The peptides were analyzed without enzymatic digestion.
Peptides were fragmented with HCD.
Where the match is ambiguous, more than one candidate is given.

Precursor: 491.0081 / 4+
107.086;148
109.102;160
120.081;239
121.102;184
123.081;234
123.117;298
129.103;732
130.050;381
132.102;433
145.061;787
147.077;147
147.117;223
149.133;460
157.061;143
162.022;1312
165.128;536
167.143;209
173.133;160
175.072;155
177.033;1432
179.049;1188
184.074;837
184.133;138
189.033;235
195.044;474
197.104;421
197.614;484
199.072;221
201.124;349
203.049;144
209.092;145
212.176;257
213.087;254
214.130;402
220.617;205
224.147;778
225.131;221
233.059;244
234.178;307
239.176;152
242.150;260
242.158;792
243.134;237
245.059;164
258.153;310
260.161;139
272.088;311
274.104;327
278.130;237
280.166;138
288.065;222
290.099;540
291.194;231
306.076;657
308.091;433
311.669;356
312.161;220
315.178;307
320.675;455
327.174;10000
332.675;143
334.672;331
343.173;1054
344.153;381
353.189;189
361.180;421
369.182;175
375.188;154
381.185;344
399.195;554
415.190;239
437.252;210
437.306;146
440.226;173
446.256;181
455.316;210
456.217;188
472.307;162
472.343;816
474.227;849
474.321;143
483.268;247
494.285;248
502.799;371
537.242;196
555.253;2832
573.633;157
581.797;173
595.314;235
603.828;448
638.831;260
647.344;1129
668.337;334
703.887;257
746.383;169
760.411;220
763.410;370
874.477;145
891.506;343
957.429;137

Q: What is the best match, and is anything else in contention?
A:
* GREPDLSSDIKERFAQL 0.99

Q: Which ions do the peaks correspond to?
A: immonium F = 120.081, y1+ = 132.102, b2-NH3+ = 197.104, b2+ = 214.130, b4++ = 220.617, y2-H2O+ = 242.150, y2-NH3+ = 243.134, y2+ = 260.161, int. SSD-H2O = 272.088, b5++ = 278.130, int. SSD = 290.099, a3+ = 315.178, b6++ = 334.672, b3+ = 343.173, b7-H2O++ = 369.182, y7-H2O++ = 437.252, b4+ = 440.226, y7++ = 446.256, y8-NH3++ = 494.285, y8++ = 502.799, b5-H2O+ = 537.242, b5+ = 555.253, y10-NH3++ = 595.314, y10++ = 603.828, y11-NH3++ = 638.831, y11++ = 647.344, b6+ = 668.337, y12++ = 703.887, y6-NH3+ = 746.383, y6+ = 763.410, y7-NH3+ = 874.477, y7+ = 891.506, b9+ = 957.429

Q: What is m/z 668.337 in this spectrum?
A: What appears at m/z 668.337 is b6+, namely the first 6 residues (GREPDL), charge 1+.

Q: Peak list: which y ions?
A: y1, y2, y6, y7, y8, y10, y11 and y12.

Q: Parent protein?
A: Major urinary protein 11 (Mup11, P04938), residues 140 to 156 (not unique: other genes encoding it, 14).